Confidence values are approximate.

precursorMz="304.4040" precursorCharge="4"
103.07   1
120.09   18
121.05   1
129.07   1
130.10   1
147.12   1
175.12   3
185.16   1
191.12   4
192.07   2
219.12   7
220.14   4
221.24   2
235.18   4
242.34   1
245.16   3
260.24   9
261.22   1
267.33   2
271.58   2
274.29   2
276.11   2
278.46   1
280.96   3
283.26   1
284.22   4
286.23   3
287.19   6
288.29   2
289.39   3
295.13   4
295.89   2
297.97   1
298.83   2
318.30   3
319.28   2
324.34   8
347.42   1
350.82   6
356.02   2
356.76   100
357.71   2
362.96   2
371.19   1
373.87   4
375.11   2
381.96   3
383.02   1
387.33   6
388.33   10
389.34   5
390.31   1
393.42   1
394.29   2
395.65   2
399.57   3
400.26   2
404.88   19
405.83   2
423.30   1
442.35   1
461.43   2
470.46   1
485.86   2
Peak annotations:
175.12: y1 +R
324.34: y5 2+
388.33: y6 2+ +Q
120.09: imm F
Match: YEFQWKGTR 90%
PTMs: none
Calculated monoisotopic mass: 1213.5880 Da
Matched intensity: 13%
Order not shown by the fragments: Y1-F3, W5-T8

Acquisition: The sample was sourced from Magallana gigas. Sample conditions: material: gill mitochondria; extract: phosphoprotein-enriched mitochondrial proteins. Cleaved with trypsin. Fragment m/z values are accurate only to about 0.5.